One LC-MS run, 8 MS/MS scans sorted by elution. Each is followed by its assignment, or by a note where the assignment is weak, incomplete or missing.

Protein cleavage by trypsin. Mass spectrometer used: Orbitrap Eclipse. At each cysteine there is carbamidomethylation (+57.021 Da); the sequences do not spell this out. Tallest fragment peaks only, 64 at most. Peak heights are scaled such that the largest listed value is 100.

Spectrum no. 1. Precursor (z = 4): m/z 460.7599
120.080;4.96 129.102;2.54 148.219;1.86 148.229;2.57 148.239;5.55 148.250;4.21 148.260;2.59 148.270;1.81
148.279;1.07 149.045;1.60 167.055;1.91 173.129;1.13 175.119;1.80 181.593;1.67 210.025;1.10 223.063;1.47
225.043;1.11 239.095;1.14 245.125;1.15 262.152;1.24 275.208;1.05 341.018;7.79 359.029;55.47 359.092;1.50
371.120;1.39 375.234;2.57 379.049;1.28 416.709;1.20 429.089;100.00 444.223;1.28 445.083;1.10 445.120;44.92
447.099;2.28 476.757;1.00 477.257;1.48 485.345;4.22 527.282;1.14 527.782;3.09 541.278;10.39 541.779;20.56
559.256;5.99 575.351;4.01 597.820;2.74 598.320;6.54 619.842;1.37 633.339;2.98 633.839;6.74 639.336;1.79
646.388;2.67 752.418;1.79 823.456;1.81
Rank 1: RRPLNNNSEIALSLSR
Estimated confidence: fairly high
Mods: none | Elemental formula: C76H134N28O25 | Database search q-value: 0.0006 | Precursor neutral mass: 1839.010 Da | Residues the ladder does not order: R1-S8, L12-S13
Assignments:
120.080;4.96(?) 129.102;2.54(?) 148.219;1.86(?) 148.229;2.57(?) 148.239;5.55(?) 148.250;4.21(?) 148.260;2.59(?) 148.270;1.81(?)
148.279;1.07(?) 149.045;1.60(?) 167.055;1.91(?) 173.129;1.13(?) 175.119;1.80(y1) 181.593;1.67(?) 210.025;1.10(?) 223.063;1.47(?)
225.043;1.11(?) 239.095;1.14(?) 245.125;1.15(y2-NH3) 262.152;1.24(y2) 275.208;1.05(?) 341.018;7.79(?) 359.029;55.47(?) 359.092;1.50(?)
371.120;1.39(?) 375.234;2.57(y3) 379.049;1.28(?) 416.709;1.20(?) 429.089;100.00(?) 444.223;1.28(?) 445.083;1.10(?) 445.120;44.92(?)
447.099;2.28(?) 476.757;1.00(b8^2) 477.257;1.48(?) 485.345;4.22(?) 527.282;1.14(?) 527.782;3.09(?) 541.278;10.39(b9^2) 541.779;20.56(?)
559.256;5.99(?) 575.351;4.01(y5) 597.820;2.74(b10^2) 598.320;6.54(?) 619.842;1.37(?) 633.339;2.98(b11^2) 633.839;6.74(?) 639.336;1.79(?)
646.388;2.67(y6) 752.418;1.79(?) 823.456;1.81(?)

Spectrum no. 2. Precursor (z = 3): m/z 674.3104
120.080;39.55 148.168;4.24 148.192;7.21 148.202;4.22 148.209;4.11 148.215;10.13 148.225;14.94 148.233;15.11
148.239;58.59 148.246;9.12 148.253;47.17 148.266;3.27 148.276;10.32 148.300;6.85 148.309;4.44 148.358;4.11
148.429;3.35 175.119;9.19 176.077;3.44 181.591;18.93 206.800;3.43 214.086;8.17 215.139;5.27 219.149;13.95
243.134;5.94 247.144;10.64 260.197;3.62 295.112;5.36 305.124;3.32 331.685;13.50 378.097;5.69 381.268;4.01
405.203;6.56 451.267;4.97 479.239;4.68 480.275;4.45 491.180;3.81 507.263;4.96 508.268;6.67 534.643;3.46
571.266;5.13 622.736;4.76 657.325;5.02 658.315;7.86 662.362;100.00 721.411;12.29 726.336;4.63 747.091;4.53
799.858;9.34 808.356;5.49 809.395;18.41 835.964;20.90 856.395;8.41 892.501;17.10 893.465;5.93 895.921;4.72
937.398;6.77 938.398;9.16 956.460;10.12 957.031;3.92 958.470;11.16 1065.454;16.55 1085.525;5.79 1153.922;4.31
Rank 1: VFIM[+15.9949]DDAEQFM[+15.9949]PNYLR
Estimated confidence: high
Mods: oxidation on M4 and oxidation on M11 | Elemental formula: C90H133N21O28S2 | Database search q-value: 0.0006 | Precursor neutral mass: 2019.909 Da | Residues the ladder does not order: V1-F2, I3-M4, D5-A7, P12-N13, Y14-L15
Assignments:
120.080;39.55(Imm-F) 148.168;4.24(?) 148.192;7.21(?) 148.202;4.22(?) 148.209;4.11(?) 148.215;10.13(?) 148.225;14.94(?) 148.233;15.11(?)
148.239;58.59(?) 148.246;9.12(?) 148.253;47.17(?) 148.266;3.27(?) 148.276;10.32(?) 148.300;6.85(?) 148.309;4.44(?) 148.358;4.11(?)
148.429;3.35(?) 175.119;9.19(y1) 176.077;3.44(?) 181.591;18.93(?) 206.800;3.43(?) 214.086;8.17(?) 215.139;5.27(?) 219.149;13.95(a2)
243.134;5.94(?) 247.144;10.64(b2) 260.197;3.62(?) 295.112;5.36(?) 305.124;3.32(?) 331.685;13.50(y5^2) 378.097;5.69(int(M[+15.9949]DD)) 381.268;4.01(?)
405.203;6.56(y6^2) 451.267;4.97(y3) 479.239;4.68(?) 480.275;4.45(?) 491.180;3.81(int(IM[+15.9949]DD)) 507.263;4.96(b4) 508.268;6.67(?) 534.643;3.46(?)
571.266;5.13(?) 622.736;4.76(?) 657.325;5.02(?) 658.315;7.86(?) 662.362;100.00(y5) 721.411;12.29(?) 726.336;4.63(?) 747.091;4.53(?)
799.858;9.34(?) 808.356;5.49(b7) 809.395;18.41(y6) 835.964;20.90(?) 856.395;8.41(?) 892.501;17.10(?) 893.465;5.93(?) 895.921;4.72(?)
937.398;6.77(b8) 938.398;9.16(?) 956.460;10.12(y7) 957.031;3.92(?) 958.470;11.16(?) 1065.454;16.55(b9) 1085.525;5.79(?) 1153.922;4.31(?)

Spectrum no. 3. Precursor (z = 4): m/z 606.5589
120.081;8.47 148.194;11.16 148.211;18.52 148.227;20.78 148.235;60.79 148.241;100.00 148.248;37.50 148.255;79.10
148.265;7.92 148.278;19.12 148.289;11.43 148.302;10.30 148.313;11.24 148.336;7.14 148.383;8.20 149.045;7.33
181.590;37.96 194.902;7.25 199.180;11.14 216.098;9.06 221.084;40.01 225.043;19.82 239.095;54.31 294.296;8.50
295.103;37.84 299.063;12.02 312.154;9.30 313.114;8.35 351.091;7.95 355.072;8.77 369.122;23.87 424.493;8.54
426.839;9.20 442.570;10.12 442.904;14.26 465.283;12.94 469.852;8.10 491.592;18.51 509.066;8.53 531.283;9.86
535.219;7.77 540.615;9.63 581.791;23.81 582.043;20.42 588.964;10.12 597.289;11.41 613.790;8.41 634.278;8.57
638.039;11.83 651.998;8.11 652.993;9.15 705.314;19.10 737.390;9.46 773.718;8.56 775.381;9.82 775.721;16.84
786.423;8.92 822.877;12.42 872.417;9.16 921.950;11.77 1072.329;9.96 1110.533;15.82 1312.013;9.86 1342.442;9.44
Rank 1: VPDVGIVVASHVHNFFAEESNR
Estimated confidence: fairly high
Mods: none | Elemental formula: C108H163N31O33 | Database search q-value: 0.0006 | Precursor neutral mass: 2422.206 Da | Residues the ladder does not order: P2-D3, V4-I6, A9-F15, E18-R22
Assignments:
120.081;8.47(Imm-F) 148.194;11.16(?) 148.211;18.52(?) 148.227;20.78(?) 148.235;60.79(?) 148.241;100.00(?) 148.248;37.50(?) 148.255;79.10(?)
148.265;7.92(?) 148.278;19.12(?) 148.289;11.43(?) 148.302;10.30(?) 148.313;11.24(?) 148.336;7.14(?) 148.383;8.20(?) 149.045;7.33(?)
181.590;37.96(?) 194.902;7.25(?) 199.180;11.14(?) 216.098;9.06(?) 221.084;40.01(?) 225.043;19.82(?) 239.095;54.31(?) 294.296;8.50(?)
295.103;37.84(?) 299.063;12.02(?) 312.154;9.30(b3) 313.114;8.35(?) 351.091;7.95(?) 355.072;8.77(?) 369.122;23.87(?) 424.493;8.54(?)
426.839;9.20(?) 442.570;10.12(?) 442.904;14.26(?) 465.283;12.94(?) 469.852;8.10(?) 491.592;18.51(?) 509.066;8.53(?) 531.283;9.86(?)
535.219;7.77(?) 540.615;9.63(?) 581.791;23.81(y21^4) 582.043;20.42(y21^4+i) 588.964;10.12(?) 597.289;11.41(?) 613.790;8.41(?) 634.278;8.57(y5)
638.039;11.83(?) 651.998;8.11(?) 652.993;9.15(?) 705.314;19.10(y6) 737.390;9.46(?) 773.718;8.56(?) 775.381;9.82(y21^3) 775.721;16.84(y21^3+i)
786.423;8.92(b15^2) 822.877;12.42(y14^2) 872.417;9.16(y15^2) 921.950;11.77(y16^2) 1072.329;9.96(?) 1110.533;15.82(?) 1312.013;9.86(?) 1342.442;9.44(?)

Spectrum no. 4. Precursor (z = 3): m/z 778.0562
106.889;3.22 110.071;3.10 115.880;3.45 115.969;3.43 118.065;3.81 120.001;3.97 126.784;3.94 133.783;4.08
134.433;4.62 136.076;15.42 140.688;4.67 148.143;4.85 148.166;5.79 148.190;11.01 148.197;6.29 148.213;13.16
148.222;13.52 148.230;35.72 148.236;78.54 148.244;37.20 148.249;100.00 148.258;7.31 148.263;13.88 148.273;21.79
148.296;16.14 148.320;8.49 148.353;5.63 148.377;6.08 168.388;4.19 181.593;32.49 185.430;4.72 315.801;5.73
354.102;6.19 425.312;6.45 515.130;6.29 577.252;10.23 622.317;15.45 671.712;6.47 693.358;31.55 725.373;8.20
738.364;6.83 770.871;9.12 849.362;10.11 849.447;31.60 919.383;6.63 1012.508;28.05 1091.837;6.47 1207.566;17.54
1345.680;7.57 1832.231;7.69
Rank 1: YGILGVEM[+15.9949]EAAGIYGVAAEFGAK
Estimated confidence: low
Precursor neutral mass: 2331.147 Da
Assignments:
106.889;3.22(?) 110.071;3.10(?) 115.880;3.45(?) 115.969;3.43(?) 118.065;3.81(?) 120.001;3.97(?) 126.784;3.94(?) 133.783;4.08(?)
134.433;4.62(?) 136.076;15.42(Imm-Y) 140.688;4.67(?) 148.143;4.85(?) 148.166;5.79(?) 148.190;11.01(?) 148.197;6.29(?) 148.213;13.16(?)
148.222;13.52(?) 148.230;35.72(?) 148.236;78.54(?) 148.244;37.20(?) 148.249;100.00(?) 148.258;7.31(?) 148.263;13.88(?) 148.273;21.79(?)
148.296;16.14(?) 148.320;8.49(?) 148.353;5.63(?) 148.377;6.08(?) 168.388;4.19(?) 181.593;32.49(?) 185.430;4.72(?) 315.801;5.73(?)
354.102;6.19(?) 425.312;6.45(?) 515.130;6.29(?) 577.252;10.23(?) 622.317;15.45(y6) 671.712;6.47(?) 693.358;31.55(y7) 725.373;8.20(?)
738.364;6.83(?) 770.871;9.12(?) 849.362;10.11(?) 849.447;31.60(y9) 919.383;6.63(?) 1012.508;28.05(y10) 1091.837;6.47(?) 1207.566;17.54(b12)
1345.680;7.57(?) 1832.231;7.69(?)

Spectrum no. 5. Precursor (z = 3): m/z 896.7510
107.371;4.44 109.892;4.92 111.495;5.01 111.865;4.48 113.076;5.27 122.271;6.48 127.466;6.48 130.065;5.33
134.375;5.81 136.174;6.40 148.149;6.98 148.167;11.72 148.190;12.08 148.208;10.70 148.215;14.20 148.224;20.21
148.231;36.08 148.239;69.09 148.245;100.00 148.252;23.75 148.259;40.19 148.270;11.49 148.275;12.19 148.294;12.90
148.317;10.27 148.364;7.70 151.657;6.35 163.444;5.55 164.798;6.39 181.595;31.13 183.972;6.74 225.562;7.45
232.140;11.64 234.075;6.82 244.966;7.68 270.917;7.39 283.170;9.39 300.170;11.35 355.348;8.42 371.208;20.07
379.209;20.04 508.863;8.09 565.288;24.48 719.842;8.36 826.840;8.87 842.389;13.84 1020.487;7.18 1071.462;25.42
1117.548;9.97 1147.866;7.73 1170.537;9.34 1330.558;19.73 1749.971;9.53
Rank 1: LWALQDGFANLECVNDNYWFGR
Estimated confidence: fairly high
Mods: only the fixed ones | Elemental formula: C123H170N32O35S | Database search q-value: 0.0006 | Precursor neutral mass: 2687.231 Da | Residues the ladder does not order: L1-W2, L4-E12, N15-D16, N17-Y18, G21-R22
Assignments:
107.371;4.44(?) 109.892;4.92(?) 111.495;5.01(?) 111.865;4.48(?) 113.076;5.27(?) 122.271;6.48(?) 127.466;6.48(?) 130.065;5.33(?)
134.375;5.81(?) 136.174;6.40(?) 148.149;6.98(?) 148.167;11.72(?) 148.190;12.08(?) 148.208;10.70(?) 148.215;14.20(?) 148.224;20.21(?)
148.231;36.08(?) 148.239;69.09(?) 148.245;100.00(?) 148.252;23.75(?) 148.259;40.19(?) 148.270;11.49(?) 148.275;12.19(?) 148.294;12.90(?)
148.317;10.27(?) 148.364;7.70(?) 151.657;6.35(?) 163.444;5.55(?) 164.798;6.39(?) 181.595;31.13(y3-NH3^2) 183.972;6.74(?) 225.562;7.45(?)
232.140;11.64(y2) 234.075;6.82(?) 244.966;7.68(?) 270.917;7.39(?) 283.170;9.39(?) 300.170;11.35(b2) 355.348;8.42(?) 371.208;20.07(b3)
379.209;20.04(y3) 508.863;8.09(?) 565.288;24.48(y4) 719.842;8.36(?) 826.840;8.87(?) 842.389;13.84(y6) 1020.487;7.18(?) 1071.462;25.42(y8)
1117.548;9.97(?) 1147.866;7.73(?) 1170.537;9.34(y9) 1330.558;19.73(y10) 1749.971;9.53(?)

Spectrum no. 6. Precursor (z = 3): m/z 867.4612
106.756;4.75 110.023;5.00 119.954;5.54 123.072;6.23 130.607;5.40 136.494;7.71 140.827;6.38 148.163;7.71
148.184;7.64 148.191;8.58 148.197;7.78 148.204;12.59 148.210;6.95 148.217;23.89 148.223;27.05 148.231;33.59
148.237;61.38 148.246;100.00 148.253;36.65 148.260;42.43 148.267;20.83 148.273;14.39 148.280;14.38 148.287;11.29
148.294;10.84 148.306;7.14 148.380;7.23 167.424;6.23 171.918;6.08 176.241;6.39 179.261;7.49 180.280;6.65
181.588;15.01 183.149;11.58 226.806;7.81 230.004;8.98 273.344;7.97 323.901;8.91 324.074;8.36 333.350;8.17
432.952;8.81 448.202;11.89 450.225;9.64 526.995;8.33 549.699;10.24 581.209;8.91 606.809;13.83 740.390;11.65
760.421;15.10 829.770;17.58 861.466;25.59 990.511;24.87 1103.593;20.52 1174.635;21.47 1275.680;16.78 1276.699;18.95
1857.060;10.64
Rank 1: LPADDKTAIESALTALETALKGEDK
Estimated confidence: fairly high
Mods: none | Elemental formula: C112H190N28O42 | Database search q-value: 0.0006 | Precursor neutral mass: 2599.362 Da | Residues the ladder does not order: P2-A12, A19-K21, G22-K25
Assignments:
106.756;4.75(?) 110.023;5.00(?) 119.954;5.54(?) 123.072;6.23(?) 130.607;5.40(?) 136.494;7.71(?) 140.827;6.38(?) 148.163;7.71(?)
148.184;7.64(?) 148.191;8.58(?) 148.197;7.78(?) 148.204;12.59(?) 148.210;6.95(?) 148.217;23.89(?) 148.223;27.05(?) 148.231;33.59(?)
148.237;61.38(?) 148.246;100.00(?) 148.253;36.65(?) 148.260;42.43(?) 148.267;20.83(?) 148.273;14.39(?) 148.280;14.38(?) 148.287;11.29(?)
148.294;10.84(?) 148.306;7.14(?) 148.380;7.23(?) 167.424;6.23(?) 171.918;6.08(?) 176.241;6.39(?) 179.261;7.49(?) 180.280;6.65(?)
181.588;15.01(?) 183.149;11.58(a2) 226.806;7.81(?) 230.004;8.98(?) 273.344;7.97(?) 323.901;8.91(?) 324.074;8.36(?) 333.350;8.17(?)
432.952;8.81(?) 448.202;11.89(y4) 450.225;9.64(?) 526.995;8.33(?) 549.699;10.24(?) 581.209;8.91(?) 606.809;13.83(b12^2) 740.390;11.65(b15-H2O^2)
760.421;15.10(y7) 829.770;17.58(y24^3) 861.466;25.59(y8) 990.511;24.87(y9) 1103.593;20.52(y10) 1174.635;21.47(y11) 1275.680;16.78(y12) 1276.699;18.95(?)
1857.060;10.64(?)

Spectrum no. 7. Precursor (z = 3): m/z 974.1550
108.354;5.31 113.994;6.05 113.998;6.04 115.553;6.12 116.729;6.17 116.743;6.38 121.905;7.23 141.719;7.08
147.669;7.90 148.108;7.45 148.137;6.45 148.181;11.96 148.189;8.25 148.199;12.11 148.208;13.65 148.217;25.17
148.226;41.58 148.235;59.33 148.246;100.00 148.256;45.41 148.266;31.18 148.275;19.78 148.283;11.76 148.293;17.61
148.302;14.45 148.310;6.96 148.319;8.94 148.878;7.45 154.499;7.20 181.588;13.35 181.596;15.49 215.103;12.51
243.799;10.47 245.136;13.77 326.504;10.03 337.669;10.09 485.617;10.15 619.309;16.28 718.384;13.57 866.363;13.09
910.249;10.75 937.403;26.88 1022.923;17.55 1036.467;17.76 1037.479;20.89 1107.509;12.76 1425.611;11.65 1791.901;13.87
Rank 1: DVVAYAVQNGIPVPTFAAAVAYYDSYR
Estimated confidence: fairly high
Mods: none | Elemental formula: C136H198N32O40 | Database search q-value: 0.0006 | Precursor neutral mass: 2919.443 Da | Residues the ladder does not order: D1-V2, V3-A6, Q8-A18, Y22-R27
Assignments:
108.354;5.31(?) 113.994;6.05(?) 113.998;6.04(?) 115.553;6.12(?) 116.729;6.17(?) 116.743;6.38(?) 121.905;7.23(?) 141.719;7.08(?)
147.669;7.90(?) 148.108;7.45(?) 148.137;6.45(?) 148.181;11.96(?) 148.189;8.25(?) 148.199;12.11(?) 148.208;13.65(?) 148.217;25.17(?)
148.226;41.58(?) 148.235;59.33(?) 148.246;100.00(?) 148.256;45.41(?) 148.266;31.18(?) 148.275;19.78(?) 148.283;11.76(?) 148.293;17.61(?)
148.302;14.45(?) 148.310;6.96(?) 148.319;8.94(?) 148.878;7.45(?) 154.499;7.20(?) 181.588;13.35(?) 181.596;15.49(?) 215.103;12.51(b2)
243.799;10.47(?) 245.136;13.77(?) 326.504;10.03(?) 337.669;10.09(?) 485.617;10.15(?) 619.309;16.28(b6) 718.384;13.57(b7) 866.363;13.09(y6)
910.249;10.75(?) 937.403;26.88(y7) 1022.923;17.55(?) 1036.467;17.76(y8) 1037.479;20.89(y8+i) 1107.509;12.76(y9) 1425.611;11.65(?) 1791.901;13.87(?)

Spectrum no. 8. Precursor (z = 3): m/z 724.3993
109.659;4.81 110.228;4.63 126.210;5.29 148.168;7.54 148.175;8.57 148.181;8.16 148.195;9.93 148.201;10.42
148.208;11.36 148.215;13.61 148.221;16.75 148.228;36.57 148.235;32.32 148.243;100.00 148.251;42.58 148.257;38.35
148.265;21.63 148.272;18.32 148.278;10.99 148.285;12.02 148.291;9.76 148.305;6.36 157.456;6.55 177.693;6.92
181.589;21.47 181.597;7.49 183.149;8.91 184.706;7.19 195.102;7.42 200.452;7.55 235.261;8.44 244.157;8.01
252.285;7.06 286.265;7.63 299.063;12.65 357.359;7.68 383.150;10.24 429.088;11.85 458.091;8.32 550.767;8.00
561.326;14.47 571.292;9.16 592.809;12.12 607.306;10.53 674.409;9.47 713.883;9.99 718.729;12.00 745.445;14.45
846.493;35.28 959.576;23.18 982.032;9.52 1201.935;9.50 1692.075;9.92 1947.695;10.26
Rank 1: LPADDKTAIESALTALETALK
Estimated confidence: fairly high
Mods: none | Elemental formula: C95H163N23O34 | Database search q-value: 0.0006 | Precursor neutral mass: 2170.176 Da | Residues the ladder does not order: L1-S11, E17-K21
Assignments:
109.659;4.81(?) 110.228;4.63(?) 126.210;5.29(?) 148.168;7.54(?) 148.175;8.57(?) 148.181;8.16(?) 148.195;9.93(?) 148.201;10.42(?)
148.208;11.36(?) 148.215;13.61(?) 148.221;16.75(?) 148.228;36.57(?) 148.235;32.32(?) 148.243;100.00(?) 148.251;42.58(?) 148.257;38.35(?)
148.265;21.63(?) 148.272;18.32(?) 148.278;10.99(?) 148.285;12.02(?) 148.291;9.76(?) 148.305;6.36(?) 157.456;6.55(?) 177.693;6.92(?)
181.589;21.47(?) 181.597;7.49(?) 183.149;8.91(a2) 184.706;7.19(?) 195.102;7.42(?) 200.452;7.55(?) 235.261;8.44(?) 244.157;8.01(?)
252.285;7.06(?) 286.265;7.63(?) 299.063;12.65(?) 357.359;7.68(?) 383.150;10.24(?) 429.088;11.85(?) 458.091;8.32(?) 550.767;8.00(?)
561.326;14.47(y5) 571.292;9.16(b11^2) 592.809;12.12(?) 607.306;10.53(?) 674.409;9.47(y6) 713.883;9.99(b14^2) 718.729;12.00(precursor-NH3^3) 745.445;14.45(y7)
846.493;35.28(y8) 959.576;23.18(y9) 982.032;9.52(?) 1201.935;9.50(?) 1692.075;9.92(?) 1947.695;10.26(?)